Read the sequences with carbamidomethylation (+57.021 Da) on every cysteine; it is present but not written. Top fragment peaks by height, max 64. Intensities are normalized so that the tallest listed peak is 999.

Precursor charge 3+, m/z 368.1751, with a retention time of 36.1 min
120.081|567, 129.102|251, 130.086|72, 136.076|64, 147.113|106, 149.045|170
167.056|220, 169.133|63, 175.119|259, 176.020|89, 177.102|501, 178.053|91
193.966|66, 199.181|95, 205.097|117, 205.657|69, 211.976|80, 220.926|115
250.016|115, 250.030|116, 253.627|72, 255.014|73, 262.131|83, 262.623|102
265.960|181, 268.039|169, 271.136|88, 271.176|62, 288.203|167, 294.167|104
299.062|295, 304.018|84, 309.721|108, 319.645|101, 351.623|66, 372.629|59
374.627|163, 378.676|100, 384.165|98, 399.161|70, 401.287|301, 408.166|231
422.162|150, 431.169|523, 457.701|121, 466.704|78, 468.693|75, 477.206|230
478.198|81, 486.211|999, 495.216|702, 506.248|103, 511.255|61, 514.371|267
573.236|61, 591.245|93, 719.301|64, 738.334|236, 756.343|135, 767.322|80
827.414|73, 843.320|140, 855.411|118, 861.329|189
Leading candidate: LGFEDGSVLK with a calcium ion in place of two protons (+37.947 Da); the site is not settled (confidence 40%); else anything else (confidence 60%)
Fragment assignments:
120.081|567 imm. F, 129.102|251 y1-H2O, 130.086|72 y1-NH3, 136.076|64 ?, 147.113|106 y1, 149.045|170 ?
167.056|220 ?, 169.133|63 ?, 175.119|259 ?, 176.020|89 ?, 177.102|501 ?, 178.053|91 ?
193.966|66 ?, 199.181|95 ?, 205.097|117 ?, 205.657|69 ?, 211.976|80 ?, 220.926|115 ?
250.016|115 ?, 250.030|116 ?, 253.627|72 ?, 255.014|73 ?, 262.131|83 ?, 262.623|102 ?
265.960|181 ?, 268.039|169 ?, 271.136|88 ?, 271.176|62 ?, 288.203|167 ?, 294.167|104 ?
299.062|295 ?, 304.018|84 ?, 309.721|108 ?, 319.645|101 y6-H2O^2+, 351.623|66 ?, 372.629|59 ?
374.627|163 ?, 378.676|100 ?, 384.165|98 y7-H2O^2+, 399.161|70 ?, 401.287|301 ?, 408.166|231 ?
422.162|150 ?, 431.169|523 ?, 457.701|121 y8-H2O^2+, 466.704|78 y8^2+, 468.693|75 ?, 477.206|230 ?
478.198|81 ?, 486.211|999 y9-H2O^2+, 495.216|702 y9^2+, 506.248|103 ?, 511.255|61 ?, 514.371|267 ?
573.236|61 ?, 591.245|93 ?, 719.301|64 ?, 738.334|236 ?, 756.343|135 ?, 767.322|80 y7-H2O
827.414|73 ?, 843.320|140 b8, 855.411|118 ?, 861.329|189 ?

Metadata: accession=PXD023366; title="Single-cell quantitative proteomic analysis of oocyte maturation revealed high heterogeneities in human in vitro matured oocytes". Organism(s): Homo sapiens. Recorded for this sample: material: oocyte (single cell); time: metaphase II; treatment: in vivo maturation. Proteolysis was carried out with trypsin. Spectra were recorded on Q Exactive HF using HCD fragmentation.